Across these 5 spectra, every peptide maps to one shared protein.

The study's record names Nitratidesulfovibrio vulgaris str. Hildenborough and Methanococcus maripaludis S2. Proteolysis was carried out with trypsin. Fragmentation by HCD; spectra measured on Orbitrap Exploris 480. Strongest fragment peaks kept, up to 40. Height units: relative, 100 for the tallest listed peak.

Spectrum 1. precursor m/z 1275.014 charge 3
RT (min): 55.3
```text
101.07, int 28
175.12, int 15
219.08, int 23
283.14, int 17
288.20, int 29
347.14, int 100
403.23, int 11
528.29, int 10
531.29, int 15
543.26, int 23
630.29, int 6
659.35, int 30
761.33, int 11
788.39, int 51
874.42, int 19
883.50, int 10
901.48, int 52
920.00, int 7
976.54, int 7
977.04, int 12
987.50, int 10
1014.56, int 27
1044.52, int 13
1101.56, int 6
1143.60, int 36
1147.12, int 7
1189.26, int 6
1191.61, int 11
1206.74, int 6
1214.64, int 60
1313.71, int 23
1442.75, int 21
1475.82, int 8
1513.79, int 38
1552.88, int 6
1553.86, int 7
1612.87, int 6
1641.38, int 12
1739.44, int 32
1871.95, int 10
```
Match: M[Oxidation]AQPVSMIINKPLITANIGDSVAEVAEILEQQDIR
Match probability: 99%
Close rivals: none in contention
Assignments:
```text
101.07, int 28 <imm. Q>
175.12, int 15 <y1+>
219.08, int 23 <b2+>
283.14, int 17 <b3-CH4SO+>
288.20, int 29 <y2+>
347.14, int 100 <b3+>
403.23, int 11 <y3+>
528.29, int 10 <int. PVSMI>
531.29, int 15 <y4+>
543.26, int 23 <b5+>
630.29, int 6 <b6+>
659.35, int 30 <y5+>
761.33, int 11 <b7+>
788.39, int 51 <y6+>
874.42, int 19 <b8+>
883.50, int 10 <unknown>
901.48, int 52 <y7+>
920.00, int 7 <b17++>
976.54, int 7 <b18++>
977.04, int 12 <b18++ iso1>
987.50, int 10 <b9+>
1014.56, int 27 <y8+>
1044.52, int 13 <unknown>
1101.56, int 6 <b10+>
1143.60, int 36 <y9+>
1147.12, int 7 <unknown>
1189.26, int 6 <unknown>
1191.61, int 11 <unknown>
1206.74, int 6 <unknown>
1214.64, int 60 <y10+>
1313.71, int 23 <y11+>
1442.75, int 21 <y12+>
1475.82, int 8 <unknown>
1513.79, int 38 <y13+>
1552.88, int 6 <unknown>
1553.86, int 7 <unknown>
1612.87, int 6 <y14+>
1641.38, int 12 <unknown>
1739.44, int 32 <unknown>
1871.95, int 10 <y17+>
```

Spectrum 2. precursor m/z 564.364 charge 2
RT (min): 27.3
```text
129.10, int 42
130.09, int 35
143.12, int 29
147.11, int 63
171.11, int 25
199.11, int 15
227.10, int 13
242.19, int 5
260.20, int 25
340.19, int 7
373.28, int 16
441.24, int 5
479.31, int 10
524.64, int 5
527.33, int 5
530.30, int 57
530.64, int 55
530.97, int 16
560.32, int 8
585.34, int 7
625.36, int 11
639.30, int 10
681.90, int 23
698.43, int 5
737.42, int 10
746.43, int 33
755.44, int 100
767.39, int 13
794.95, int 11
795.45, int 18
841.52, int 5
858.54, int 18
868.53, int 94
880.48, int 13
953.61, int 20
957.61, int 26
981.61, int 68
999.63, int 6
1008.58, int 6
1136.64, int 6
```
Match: GIVTRLDILK
Match probability: 99%
Close rivals: none in contention
Assignments:
```text
129.10, int 42 <y1-H2O+>
130.09, int 35 <y1-NH3+>
143.12, int 29 <a2+>
147.11, int 63 <y1+>
171.11, int 25 <b2+>
199.11, int 15 <unknown>
227.10, int 13 <unknown>
242.19, int 5 <a3+>
260.20, int 25 <y2+>
340.19, int 7 <unknown>
373.28, int 16 <y3+>
441.24, int 5 <unknown>
479.31, int 10 <y8++>
524.64, int 5 <unknown>
527.33, int 5 <b5+>
530.30, int 57 <unknown>
530.64, int 55 <unknown>
530.97, int 16 <unknown>
560.32, int 8 <unknown>
585.34, int 7 <unknown>
625.36, int 11 <unknown>
639.30, int 10 <unknown>
681.90, int 23 <unknown>
698.43, int 5 <unknown>
737.42, int 10 <unknown>
746.43, int 33 <unknown>
755.44, int 100 <b7+>
767.39, int 13 <unknown>
794.95, int 11 <unknown>
795.45, int 18 <unknown>
841.52, int 5 <y7-NH3+>
858.54, int 18 <y7+>
868.53, int 94 <b8+>
880.48, int 13 <unknown>
953.61, int 20 <a9+>
957.61, int 26 <y8+>
981.61, int 68 <b9+>
999.63, int 6 <unknown>
1008.58, int 6 <unknown>
1136.64, int 6 <unknown>
```
Likely also present: TPELIQKLKEESFK, charge 3, m/z 563.99; its peaks: b2+ 199.11, y5+ 639.30, y6+ 767.39, y7+ 880.48, y9+ 1136.64

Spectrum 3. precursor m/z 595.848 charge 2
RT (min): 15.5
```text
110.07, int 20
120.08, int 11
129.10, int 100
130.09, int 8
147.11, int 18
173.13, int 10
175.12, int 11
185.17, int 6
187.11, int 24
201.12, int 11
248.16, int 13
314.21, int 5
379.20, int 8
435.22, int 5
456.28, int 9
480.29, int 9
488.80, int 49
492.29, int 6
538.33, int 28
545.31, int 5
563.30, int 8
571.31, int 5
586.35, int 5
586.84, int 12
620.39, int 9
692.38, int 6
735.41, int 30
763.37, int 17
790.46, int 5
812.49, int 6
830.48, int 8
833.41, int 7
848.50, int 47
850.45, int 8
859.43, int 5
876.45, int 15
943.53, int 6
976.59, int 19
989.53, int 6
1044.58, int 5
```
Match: DVKIDKIMTK
Match probability: 99%
Close rivals: none in contention
Assignments:
```text
110.07, int 20 <unknown>
120.08, int 11 <unknown>
129.10, int 100 <y1-H2O+>
130.09, int 8 <y1-NH3+>
147.11, int 18 <y1+>
173.13, int 10 <unknown>
175.12, int 11 <unknown>
185.17, int 6 <unknown>
187.11, int 24 <a2+>
201.12, int 11 <unknown>
248.16, int 13 <y2+>
314.21, int 5 <unknown>
379.20, int 8 <y3+>
435.22, int 5 <unknown>
456.28, int 9 <b4+>
480.29, int 9 <y8-NH3++>
488.80, int 49 <y8++>
492.29, int 6 <y4+>
538.33, int 28 <y9++>
545.31, int 5 <unknown>
563.30, int 8 <unknown>
571.31, int 5 <b5+>
586.35, int 5 <unknown>
586.84, int 12 <parent-H2O++>
620.39, int 9 <y5+>
692.38, int 6 <unknown>
735.41, int 30 <y6+>
763.37, int 17 <unknown>
790.46, int 5 <unknown>
812.49, int 6 <b7+>
830.48, int 8 <y7-H2O+>
833.41, int 7 <unknown>
848.50, int 47 <y7+>
850.45, int 8 <unknown>
859.43, int 5 <unknown>
876.45, int 15 <unknown>
943.53, int 6 <b8+>
976.59, int 19 <y8+>
989.53, int 6 <unknown>
1044.58, int 5 <b9+>
```
Likely also present: SLILSDEEKR, charge 2, m/z 595.33; its peaks: y1+ 175.12, b2+ 201.12, b3+ 314.21, y6+ 763.37, y7+ 876.45, y8+ 989.53

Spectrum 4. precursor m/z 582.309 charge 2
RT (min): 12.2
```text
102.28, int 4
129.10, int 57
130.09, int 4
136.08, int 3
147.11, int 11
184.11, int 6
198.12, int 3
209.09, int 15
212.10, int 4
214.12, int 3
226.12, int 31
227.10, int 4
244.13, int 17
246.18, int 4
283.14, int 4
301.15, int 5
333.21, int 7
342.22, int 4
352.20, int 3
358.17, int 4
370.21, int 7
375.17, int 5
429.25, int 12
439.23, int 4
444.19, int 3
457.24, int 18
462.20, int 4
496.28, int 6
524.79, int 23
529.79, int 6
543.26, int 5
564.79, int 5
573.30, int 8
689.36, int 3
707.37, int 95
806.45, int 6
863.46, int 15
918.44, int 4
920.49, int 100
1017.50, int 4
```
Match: DKGGVPNYSVK
Match probability: 99%
Close rivals: none in contention
Assignments:
```text
102.28, int 4 <unknown>
129.10, int 57 <y1-H2O+>
130.09, int 4 <y1-NH3+>
136.08, int 3 <imm. Y>
147.11, int 11 <y1+>
184.11, int 6 <int. PN-CO>
198.12, int 3 <unknown>
209.09, int 15 <unknown>
212.10, int 4 <int. PN>
214.12, int 3 <int. GGV>
226.12, int 31 <b2-H2O+>
227.10, int 4 <b2-NH3+>
244.13, int 17 <b2+>
246.18, int 4 <y2+>
283.14, int 4 <b3-H2O+>
301.15, int 5 <b3+>
333.21, int 7 <y3+>
342.22, int 4 <int. KGGV>
352.20, int 3 <unknown>
358.17, int 4 <b4+>
370.21, int 7 <unknown>
375.17, int 5 <int. PNY>
429.25, int 12 <a5+>
439.23, int 4 <b5-H2O+>
444.19, int 3 <unknown>
457.24, int 18 <b5+>
462.20, int 4 <int. PNYS>
496.28, int 6 <y4+>
524.79, int 23 <y10++>
529.79, int 6 <unknown>
543.26, int 5 <unknown>
564.79, int 5 <unknown>
573.30, int 8 <parent-H2O++>
689.36, int 3 <y6-H2O+>
707.37, int 95 <y6+>
806.45, int 6 <y7+>
863.46, int 15 <y8+>
918.44, int 4 <b9+>
920.49, int 100 <y9+>
1017.50, int 4 <b10+>
```

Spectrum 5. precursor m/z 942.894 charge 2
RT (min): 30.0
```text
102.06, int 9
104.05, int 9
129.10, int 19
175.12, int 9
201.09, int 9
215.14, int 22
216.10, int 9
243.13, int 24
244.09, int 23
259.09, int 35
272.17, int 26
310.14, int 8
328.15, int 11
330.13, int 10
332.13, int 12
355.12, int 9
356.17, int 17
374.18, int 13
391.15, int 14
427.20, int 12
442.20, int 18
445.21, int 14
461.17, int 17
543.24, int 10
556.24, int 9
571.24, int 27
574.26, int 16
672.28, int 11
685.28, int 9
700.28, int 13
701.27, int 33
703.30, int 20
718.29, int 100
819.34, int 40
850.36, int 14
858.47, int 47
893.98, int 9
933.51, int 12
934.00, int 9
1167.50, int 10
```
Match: EIMAEEFSETPTENEE
Match probability: 99%
Close rivals: none in contention
Assignments:
```text
102.06, int 9 <a1+>
104.05, int 9 <imm. M>
129.10, int 19 <unknown>
175.12, int 9 <unknown>
201.09, int 9 <int. AE>
215.14, int 22 <a2+>
216.10, int 9 <int. EN-CO>
243.13, int 24 <b2+>
244.09, int 23 <int. EN>
259.09, int 35 <y2-H2O+>
272.17, int 26 <unknown>
310.14, int 8 <int. ETP-H2O>
328.15, int 11 <int. ETP>
330.13, int 10 <int. AEE>
332.13, int 12 <int. MAE>
355.12, int 9 <unknown>
356.17, int 17 <b3-H2O+>
374.18, int 13 <b3+>
391.15, int 14 <y3+>
427.20, int 12 <b4-H2O+>
442.20, int 18 <int. PTEN>
445.21, int 14 <b4+>
461.17, int 17 <int. MAEE>
543.24, int 10 <unknown>
556.24, int 9 <b5-H2O+>
571.24, int 27 <int. PTENE>
574.26, int 16 <b5+>
672.28, int 11 <unknown>
685.28, int 9 <unknown>
700.28, int 13 <y6-H2O+>
701.27, int 33 <y6-NH3+>
703.30, int 20 <b6+>
718.29, int 100 <y6+>
819.34, int 40 <y7+>
850.36, int 14 <b7+>
858.47, int 47 <unknown>
893.98, int 9 <unknown>
933.51, int 12 <unknown>
934.00, int 9 <unknown>
1167.50, int 10 <b10+>
```

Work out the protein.
CBS domain-containing protein (MMP1016, Q6LYH5, Methanococcus maripaludis).

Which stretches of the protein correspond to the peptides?
DVKIDKIMTK (124-133), MAQPVSMIINKPLITANIGDSVAEVAEILEQQDIR (201-235), GIVTRLDILK (247-256), DKGGVPNYSVK (313-323), EIMAEEFSETPTENEE (398-413).

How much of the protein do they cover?
Out of 413 residues, 82; that is 20%.